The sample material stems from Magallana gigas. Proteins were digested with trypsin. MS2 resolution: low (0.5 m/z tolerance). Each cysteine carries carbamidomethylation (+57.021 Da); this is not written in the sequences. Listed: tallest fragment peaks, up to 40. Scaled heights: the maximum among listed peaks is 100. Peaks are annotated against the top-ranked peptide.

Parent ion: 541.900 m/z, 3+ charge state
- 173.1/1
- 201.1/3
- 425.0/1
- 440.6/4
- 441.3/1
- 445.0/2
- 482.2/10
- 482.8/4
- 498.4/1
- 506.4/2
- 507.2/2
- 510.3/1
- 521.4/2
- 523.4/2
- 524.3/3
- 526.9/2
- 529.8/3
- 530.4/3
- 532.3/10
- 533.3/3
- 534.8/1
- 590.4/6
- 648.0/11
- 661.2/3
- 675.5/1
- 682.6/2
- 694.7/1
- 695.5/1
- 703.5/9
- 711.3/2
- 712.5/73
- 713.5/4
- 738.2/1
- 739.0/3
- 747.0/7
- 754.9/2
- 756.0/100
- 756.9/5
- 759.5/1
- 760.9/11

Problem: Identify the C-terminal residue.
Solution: Glutamate (E).

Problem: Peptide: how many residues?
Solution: Length: 14 residues.

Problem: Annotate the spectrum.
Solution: 482.2 = y8++, 590.4 = y10++, 648.0 = y11++, 712.5 = y12++, 756.0 = y13++, 201.1 = b2+, 661.2 = b6+, 739.0 = b13++, 703.5 = y12-H2O++, 747.0 = y13-H2O++

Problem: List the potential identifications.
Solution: ISEDTDDKEEKGEE
Chance of being right: 99%
Competing matches: none found

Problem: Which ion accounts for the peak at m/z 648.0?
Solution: The ion y11++ accounts for m/z 648.0: the last 11 residues (DTDDKEEKGEE), charge 2+.

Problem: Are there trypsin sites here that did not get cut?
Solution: Total missed: 2 (after K8 and K11).

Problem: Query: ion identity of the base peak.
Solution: The signal at m/z 756.0 corresponds to y13++, namely the last 13 residues (SEDTDDKEEKGEE), charge 2+.

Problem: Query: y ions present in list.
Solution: y8, y10, y11, y12 and y13.